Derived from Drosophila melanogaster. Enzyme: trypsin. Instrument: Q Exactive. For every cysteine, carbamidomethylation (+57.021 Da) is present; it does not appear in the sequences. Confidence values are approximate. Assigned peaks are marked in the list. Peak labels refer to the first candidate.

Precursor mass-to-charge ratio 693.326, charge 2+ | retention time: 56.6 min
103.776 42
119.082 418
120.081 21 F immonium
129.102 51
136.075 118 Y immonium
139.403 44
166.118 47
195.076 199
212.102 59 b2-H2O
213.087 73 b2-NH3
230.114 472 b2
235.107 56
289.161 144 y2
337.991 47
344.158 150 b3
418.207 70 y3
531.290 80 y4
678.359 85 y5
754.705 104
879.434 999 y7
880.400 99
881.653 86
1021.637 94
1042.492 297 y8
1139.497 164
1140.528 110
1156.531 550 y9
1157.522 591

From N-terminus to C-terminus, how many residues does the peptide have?
Length: 11 residues.

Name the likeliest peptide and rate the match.
#1 TQNYSNFLENR | almost certain, 99%

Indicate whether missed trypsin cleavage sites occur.
No missed cleavages.